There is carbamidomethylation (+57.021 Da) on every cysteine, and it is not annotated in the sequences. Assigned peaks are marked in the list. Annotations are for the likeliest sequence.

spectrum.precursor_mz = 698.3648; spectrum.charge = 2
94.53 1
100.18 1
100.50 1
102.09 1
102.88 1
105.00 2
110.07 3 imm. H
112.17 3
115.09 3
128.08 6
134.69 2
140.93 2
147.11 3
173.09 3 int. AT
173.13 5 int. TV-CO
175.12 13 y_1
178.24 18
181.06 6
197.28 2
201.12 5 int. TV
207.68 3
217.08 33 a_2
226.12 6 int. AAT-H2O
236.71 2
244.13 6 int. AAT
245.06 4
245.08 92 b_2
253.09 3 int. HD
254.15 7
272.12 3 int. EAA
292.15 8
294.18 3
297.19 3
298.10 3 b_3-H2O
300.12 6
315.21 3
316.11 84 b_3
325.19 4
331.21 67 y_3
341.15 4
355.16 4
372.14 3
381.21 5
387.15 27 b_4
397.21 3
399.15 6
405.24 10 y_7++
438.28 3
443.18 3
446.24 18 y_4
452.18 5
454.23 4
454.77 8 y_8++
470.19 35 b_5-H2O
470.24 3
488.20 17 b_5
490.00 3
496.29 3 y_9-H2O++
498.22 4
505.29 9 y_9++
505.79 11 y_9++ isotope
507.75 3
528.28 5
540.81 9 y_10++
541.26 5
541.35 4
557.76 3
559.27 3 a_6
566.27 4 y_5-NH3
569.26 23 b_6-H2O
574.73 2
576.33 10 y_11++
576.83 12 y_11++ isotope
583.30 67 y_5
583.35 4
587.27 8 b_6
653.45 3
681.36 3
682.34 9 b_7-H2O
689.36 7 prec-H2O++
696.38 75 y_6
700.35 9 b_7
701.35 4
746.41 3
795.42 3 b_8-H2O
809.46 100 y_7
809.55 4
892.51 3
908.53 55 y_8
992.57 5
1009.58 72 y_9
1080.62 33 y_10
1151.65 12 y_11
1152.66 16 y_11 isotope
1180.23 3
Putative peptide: DEAATVLIHDGVR
Estimated confidence: 99%
Elemental formula: C59H98N18O21
Theoretical neutral mass: 1394.7154 Da
Precursor mass error: -0.2 ppm
Share of listed intensity explained: 83%
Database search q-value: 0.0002
Residues the ladder does not order: D1-E2, G11-V12

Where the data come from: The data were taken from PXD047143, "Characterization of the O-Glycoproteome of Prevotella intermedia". The sample originates from Prevotella intermedia ATCC 25611 = DSM 20706. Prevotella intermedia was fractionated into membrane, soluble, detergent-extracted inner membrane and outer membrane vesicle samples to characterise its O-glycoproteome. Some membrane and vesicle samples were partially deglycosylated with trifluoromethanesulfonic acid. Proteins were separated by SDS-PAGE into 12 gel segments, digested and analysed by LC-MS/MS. Recorded for this sample: strain: ATCC 25611. Proteins were digested with trypsin. Measured on Orbitrap Fusion Lumos (HCD).